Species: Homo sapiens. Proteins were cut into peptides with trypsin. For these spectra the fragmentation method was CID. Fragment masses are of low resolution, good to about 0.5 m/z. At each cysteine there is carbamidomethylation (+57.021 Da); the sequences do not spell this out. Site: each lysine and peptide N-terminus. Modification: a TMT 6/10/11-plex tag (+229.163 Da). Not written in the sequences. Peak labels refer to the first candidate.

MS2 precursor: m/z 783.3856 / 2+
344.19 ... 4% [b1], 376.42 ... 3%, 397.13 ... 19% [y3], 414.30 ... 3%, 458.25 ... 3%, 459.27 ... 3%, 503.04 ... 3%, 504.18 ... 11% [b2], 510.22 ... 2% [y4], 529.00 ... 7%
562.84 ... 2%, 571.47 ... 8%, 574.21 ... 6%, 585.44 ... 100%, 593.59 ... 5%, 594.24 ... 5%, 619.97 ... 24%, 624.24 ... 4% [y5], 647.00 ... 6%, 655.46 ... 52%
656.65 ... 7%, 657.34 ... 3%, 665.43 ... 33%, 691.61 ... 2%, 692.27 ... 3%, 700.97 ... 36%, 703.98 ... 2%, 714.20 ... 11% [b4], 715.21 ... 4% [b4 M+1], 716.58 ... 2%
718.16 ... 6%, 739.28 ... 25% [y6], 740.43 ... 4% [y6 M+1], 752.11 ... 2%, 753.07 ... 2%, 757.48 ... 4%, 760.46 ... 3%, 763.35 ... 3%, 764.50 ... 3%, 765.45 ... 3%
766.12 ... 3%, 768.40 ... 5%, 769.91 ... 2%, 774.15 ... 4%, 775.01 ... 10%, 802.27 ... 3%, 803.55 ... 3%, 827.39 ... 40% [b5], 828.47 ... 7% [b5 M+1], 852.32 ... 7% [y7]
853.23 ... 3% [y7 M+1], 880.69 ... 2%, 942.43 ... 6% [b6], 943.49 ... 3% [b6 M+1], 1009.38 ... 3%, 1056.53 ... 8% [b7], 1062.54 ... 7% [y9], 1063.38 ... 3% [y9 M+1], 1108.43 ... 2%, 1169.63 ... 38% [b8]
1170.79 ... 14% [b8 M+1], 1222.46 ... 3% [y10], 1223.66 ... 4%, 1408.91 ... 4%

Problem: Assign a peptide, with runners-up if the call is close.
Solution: NCPLIDNICAF
Confidence: 99%
Also possible: n/a

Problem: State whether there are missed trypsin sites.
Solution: No missed sites.

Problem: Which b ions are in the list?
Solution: b1, b2, b4, b5, b6, b7 and b8.

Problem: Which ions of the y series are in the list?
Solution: y3, y4, y5, y6, y7, y9 and y10.